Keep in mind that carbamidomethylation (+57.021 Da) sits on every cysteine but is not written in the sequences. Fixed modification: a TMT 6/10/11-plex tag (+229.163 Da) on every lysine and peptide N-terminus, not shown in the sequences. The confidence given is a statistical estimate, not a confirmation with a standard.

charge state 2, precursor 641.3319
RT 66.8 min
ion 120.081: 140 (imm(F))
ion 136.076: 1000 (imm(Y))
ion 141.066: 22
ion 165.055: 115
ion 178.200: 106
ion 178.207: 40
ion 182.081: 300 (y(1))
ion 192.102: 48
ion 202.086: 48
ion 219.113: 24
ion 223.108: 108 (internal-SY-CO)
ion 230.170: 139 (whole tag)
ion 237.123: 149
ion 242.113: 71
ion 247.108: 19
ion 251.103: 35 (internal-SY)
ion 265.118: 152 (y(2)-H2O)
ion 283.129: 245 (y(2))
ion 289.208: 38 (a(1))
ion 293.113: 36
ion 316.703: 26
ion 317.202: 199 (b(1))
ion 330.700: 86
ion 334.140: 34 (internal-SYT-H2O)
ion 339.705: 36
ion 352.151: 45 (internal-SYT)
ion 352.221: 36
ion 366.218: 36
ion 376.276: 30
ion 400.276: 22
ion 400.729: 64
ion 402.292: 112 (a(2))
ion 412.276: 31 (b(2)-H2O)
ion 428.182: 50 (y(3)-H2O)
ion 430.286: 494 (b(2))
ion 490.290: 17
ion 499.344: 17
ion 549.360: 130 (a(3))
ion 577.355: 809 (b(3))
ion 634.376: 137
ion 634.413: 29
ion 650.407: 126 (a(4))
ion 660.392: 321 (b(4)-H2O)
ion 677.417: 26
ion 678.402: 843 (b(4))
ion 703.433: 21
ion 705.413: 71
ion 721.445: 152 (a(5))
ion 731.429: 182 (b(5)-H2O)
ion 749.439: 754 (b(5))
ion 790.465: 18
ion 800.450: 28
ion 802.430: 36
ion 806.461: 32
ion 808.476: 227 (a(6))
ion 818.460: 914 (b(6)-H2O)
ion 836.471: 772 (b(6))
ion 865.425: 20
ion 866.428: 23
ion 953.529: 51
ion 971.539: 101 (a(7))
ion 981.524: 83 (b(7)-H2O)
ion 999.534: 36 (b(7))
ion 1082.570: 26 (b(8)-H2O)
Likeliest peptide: SLFTASYTY, very strong
Modifications: only the fixed ones
Calculated monoisotopic mass: 1280.6492 Da
Explained intensity: 85%
Bond coverage: 8 of 8
Protein: Fructose-bisphosphate aldolase B (Aldob, Q91Y97)
Taxon: Mus musculus
Peptide ends: one end was not made by the enzyme

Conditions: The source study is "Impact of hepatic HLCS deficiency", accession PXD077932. The sample is from Mus musculus. Sample conditions: run type: fraction series; material: liver; genotype: Hlcs floxed; time: 24 h fasted; tmt mix: eGFP-injected control and iCre-injected Hlcs liver knockout; fraction: 10. Proteins were digested with trypsin. Measured on Orbitrap Fusion Lumos (HCD).